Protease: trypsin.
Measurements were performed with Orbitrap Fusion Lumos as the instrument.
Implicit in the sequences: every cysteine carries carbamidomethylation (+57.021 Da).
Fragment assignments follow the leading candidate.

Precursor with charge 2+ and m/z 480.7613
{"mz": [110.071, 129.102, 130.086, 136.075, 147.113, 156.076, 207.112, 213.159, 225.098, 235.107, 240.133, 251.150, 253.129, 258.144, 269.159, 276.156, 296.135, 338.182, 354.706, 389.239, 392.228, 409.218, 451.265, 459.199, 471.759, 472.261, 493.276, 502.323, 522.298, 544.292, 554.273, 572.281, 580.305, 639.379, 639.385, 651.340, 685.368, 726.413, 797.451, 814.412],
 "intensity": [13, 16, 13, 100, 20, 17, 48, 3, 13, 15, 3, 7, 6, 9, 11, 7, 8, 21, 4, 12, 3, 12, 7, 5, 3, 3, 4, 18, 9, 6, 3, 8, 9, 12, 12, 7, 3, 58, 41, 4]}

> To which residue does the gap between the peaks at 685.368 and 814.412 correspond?
The spacing comes out at 129.044. That corresponds to glutamate (E), residue mass 129.043.

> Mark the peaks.
110.071 is immonium H; 129.102 is y_1-H2O+; 130.086 is y_1-NH3+; 136.075 is immonium Y; 147.113 is y_1+; 207.112 is a_2+; 225.098 is internal SH; 235.107 is b_2+; 251.150 is internal HL; 258.144 is y_2-H2O+; 276.156 is y_2+; 296.135 is internal ASH; 338.182 is internal SHL; 354.706 is y_6-H2O++; 389.239 is y_3+; 409.218 is internal ASHL; 451.265 is internal SHLL; 459.199 is b_4+; 471.759 is prec-H2O++; 472.261 is prec-H2O++ isotope; 493.276 is internal HLLE; 502.323 is y_4+; 554.273 is b_5-H2O+; 572.281 is b_5+; 639.385 is y_5+; 685.368 is b_6+; 726.413 is y_6+; 797.451 is y_7+; 814.412 is b_7+

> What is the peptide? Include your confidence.
YASHLLEK
ID confidence: 99%
Close rivals: -

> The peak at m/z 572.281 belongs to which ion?
m/z 572.281 is assigned as b_5+, that is, the first 5 residues (YASHL), charge 1+.

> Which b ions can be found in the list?
b2, b4, b5, b6 and b7.

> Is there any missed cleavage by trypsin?
No missed sites.

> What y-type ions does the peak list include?
y1, y2, y3, y4, y5, y6 and y7.